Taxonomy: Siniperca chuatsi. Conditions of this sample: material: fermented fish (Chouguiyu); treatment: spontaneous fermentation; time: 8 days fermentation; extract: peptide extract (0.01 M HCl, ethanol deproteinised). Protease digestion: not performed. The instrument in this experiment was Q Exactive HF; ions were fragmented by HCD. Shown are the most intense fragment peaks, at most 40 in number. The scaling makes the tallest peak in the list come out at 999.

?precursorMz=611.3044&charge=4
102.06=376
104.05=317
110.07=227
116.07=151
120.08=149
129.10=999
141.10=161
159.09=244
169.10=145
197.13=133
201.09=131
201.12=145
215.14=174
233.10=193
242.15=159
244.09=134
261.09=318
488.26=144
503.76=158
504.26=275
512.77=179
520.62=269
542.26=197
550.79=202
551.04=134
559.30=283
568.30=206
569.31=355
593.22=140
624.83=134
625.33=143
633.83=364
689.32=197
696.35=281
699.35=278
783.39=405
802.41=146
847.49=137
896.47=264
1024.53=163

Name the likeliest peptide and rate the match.
KKMEGDLNEMEIQLSHANRQA
Probability correct: 0.99

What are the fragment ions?
imm E at 102.06, imm M at 104.05, imm H at 110.07, b_2^2 at 129.10, y_2-NH3 at 201.09, internal-LS at 201.12, internal-ME-CO at 233.10, internal-IQ at 242.15, internal-NE at 244.09, internal-ME at 261.09, y_4 at 488.26, y_9-H2O^2 at 503.76, y_9-NH3^2 at 504.26, y_9^2 at 512.77, y_5 at 559.30, y_10^2 at 569.31, y_11-H2O^2 at 624.83, y_11-H2O^2 iso1 at 625.33, y_11^2 at 633.83, b_6 at 689.32, y_6 at 696.35, y_12^2 at 699.35, y_7 at 783.39, b_7 at 802.41, y_8 at 896.47, y_9 at 1024.53

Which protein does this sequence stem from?
Fast skeletal muscle myosin heavy chain isoform 2 (G0YU49), residues 1619 to 1639; it is shared, with other genes numbering 3.